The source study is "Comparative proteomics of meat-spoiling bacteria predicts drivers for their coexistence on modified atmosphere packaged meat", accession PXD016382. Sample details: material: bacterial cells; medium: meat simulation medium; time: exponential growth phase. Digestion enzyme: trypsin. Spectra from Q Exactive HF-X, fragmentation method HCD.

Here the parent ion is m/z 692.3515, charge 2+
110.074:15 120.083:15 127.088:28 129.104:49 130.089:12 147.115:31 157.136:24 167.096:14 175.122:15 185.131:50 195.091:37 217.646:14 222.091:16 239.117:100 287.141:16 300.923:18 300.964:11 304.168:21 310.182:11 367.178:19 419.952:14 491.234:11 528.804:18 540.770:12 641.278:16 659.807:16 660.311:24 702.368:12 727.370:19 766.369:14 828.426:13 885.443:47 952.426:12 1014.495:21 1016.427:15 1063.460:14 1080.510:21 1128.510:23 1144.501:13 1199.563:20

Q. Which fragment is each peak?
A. y1 +K 147.115 | y2 +Y 310.182 | y7 727.370 | y8 +T 828.426 | y9 +G 885.443 | y10 +E 1014.495 | y11 +N 1128.510 | y12 +A 1199.563 | b2 +IA 185.131 | y1-18 129.104 | y1-17 130.089 | a2 157.136

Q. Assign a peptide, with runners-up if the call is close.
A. {"IAANEGTGTATSYK": "near certain"}